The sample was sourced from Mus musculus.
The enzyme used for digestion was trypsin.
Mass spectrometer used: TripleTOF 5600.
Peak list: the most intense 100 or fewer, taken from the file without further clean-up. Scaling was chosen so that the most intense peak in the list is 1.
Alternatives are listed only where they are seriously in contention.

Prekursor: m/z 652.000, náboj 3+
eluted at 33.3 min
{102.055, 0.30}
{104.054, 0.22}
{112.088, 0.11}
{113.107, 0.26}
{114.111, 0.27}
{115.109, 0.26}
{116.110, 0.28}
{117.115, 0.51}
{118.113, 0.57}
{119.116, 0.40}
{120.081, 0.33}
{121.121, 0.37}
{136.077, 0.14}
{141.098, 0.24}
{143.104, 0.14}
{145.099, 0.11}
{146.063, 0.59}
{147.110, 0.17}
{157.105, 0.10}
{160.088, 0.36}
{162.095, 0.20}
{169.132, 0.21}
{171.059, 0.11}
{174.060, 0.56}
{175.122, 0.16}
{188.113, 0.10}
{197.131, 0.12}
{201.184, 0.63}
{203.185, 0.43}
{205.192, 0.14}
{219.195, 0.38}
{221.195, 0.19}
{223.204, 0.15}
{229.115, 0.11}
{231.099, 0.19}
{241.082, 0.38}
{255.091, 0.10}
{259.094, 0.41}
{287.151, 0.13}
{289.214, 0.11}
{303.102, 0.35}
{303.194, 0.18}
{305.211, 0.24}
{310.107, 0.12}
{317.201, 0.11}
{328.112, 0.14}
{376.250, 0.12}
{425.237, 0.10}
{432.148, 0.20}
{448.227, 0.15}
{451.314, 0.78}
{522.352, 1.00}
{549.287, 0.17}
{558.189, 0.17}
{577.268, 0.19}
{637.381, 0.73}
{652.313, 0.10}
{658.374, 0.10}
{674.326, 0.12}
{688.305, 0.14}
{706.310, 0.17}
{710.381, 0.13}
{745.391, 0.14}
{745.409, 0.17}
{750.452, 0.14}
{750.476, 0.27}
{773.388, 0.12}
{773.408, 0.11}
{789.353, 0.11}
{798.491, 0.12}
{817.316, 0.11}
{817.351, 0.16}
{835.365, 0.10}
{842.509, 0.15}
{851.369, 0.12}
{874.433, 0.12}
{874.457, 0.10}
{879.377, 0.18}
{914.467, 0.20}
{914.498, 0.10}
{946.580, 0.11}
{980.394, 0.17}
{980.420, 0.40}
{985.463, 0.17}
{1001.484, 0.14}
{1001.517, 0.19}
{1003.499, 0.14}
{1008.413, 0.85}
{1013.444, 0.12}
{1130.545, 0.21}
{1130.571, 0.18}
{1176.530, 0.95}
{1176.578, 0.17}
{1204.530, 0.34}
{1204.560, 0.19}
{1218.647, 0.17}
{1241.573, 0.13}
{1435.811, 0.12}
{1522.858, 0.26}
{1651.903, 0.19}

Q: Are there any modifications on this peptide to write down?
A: Yes, list acetylation on the N-terminus and an iTRAQ 8-plex tag on K14.

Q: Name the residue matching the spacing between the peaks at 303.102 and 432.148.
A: The gap is 129.046, which matches glutamate (E), residue mass 129.043.

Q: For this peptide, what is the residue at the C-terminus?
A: Lysine, written K.

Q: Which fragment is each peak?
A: 522.35 y2 | 1008.41 b8 | 451.31 y1 | 637.38 y3 | 146.06 a1 | 118.11 reporter | 174.06 b1 | 117.12 reporter | 980.42 a8 | 119.12 reporter | 121.12 reporter | 303.10 b2 | 1204.53 b10 | 102.06 immonium E | 116.11 reporter | 114.11 reporter | 750.48 y4 | 115.11 reporter | 1522.86 y11 | 113.11 reporter | 104.05 immonium M | 432.15 b3 | 1651.90 y12 | 879.38 b7 | 558.19 b5-H2O | 1435.81 y10 | 851.37 a7 | 112.09 immonium R-NH3 | 946.58 y6

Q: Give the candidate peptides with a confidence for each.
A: [Acetyl]-MEESGFREPVLDAK[iTRAQ8plex]
Estimated probability: 99%

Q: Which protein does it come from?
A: COMM domain-containing protein 6 (Commd6, Q3V4B5), residues 1 to 14.

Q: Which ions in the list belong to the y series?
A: y1, y2, y3, y4, y6, y10, y11 and y12.

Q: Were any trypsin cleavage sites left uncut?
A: 1 missed, following R7.

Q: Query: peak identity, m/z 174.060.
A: m/z 174.060 = b1; the first residue (M), charge 1+.